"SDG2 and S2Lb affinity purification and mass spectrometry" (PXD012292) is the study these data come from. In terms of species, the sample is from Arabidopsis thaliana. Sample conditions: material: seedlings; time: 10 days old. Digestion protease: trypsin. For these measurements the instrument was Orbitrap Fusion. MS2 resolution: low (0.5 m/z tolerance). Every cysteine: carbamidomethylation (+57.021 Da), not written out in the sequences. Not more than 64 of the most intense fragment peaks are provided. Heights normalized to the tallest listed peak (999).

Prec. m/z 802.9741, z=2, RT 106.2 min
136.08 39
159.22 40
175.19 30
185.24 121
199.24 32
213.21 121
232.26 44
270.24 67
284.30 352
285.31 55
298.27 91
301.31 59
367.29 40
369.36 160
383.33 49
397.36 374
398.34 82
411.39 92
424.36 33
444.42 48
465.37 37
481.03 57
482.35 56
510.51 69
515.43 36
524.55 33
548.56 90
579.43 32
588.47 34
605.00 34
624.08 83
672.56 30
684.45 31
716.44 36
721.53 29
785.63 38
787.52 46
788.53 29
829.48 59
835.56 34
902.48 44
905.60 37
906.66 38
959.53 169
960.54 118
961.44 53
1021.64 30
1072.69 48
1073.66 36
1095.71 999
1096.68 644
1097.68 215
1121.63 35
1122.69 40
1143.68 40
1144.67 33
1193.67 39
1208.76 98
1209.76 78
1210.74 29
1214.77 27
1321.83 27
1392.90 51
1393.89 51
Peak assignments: y1 at 175.19 | y2 at 232.26 | y4 at 444.42 | y6 at 672.56 | y7 at 835.56 | y9 at 1095.71 | y9²⁺ at 548.56 | y10 at 1208.76 | y10²⁺ at 605.00 | y11 at 1321.83 | y12 at 1392.90 | b2 at 213.21 | b3 at 284.30 | b4 at 397.36 | b5 at 510.51 | b10-H2O at 1143.68 | a2 at 185.24 | a4 at 369.36 | a6 at 579.43 | a8 at 905.60 | Imm-Y at 136.08 | b4 13C at 398.34 | y9 13C at 1096.68 | b10-H2O 13C at 1144.67 | y10 13C at 1209.76 | y12 13C at 1393.89
Sequences that fit:
1. LVALIPYYIDLVGR (secure, 99%)
Chemical formula: C78H125N17O19; Theoretical neutral mass: 1603.9338 Da; Precursor mass error: -0.1 ppm; Intensity explained: 64%; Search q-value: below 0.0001; Neutral mass: 1603.934 Da; Order not shown by the fragments: L1-V2, P6-Y7, I9-D10, L11-V12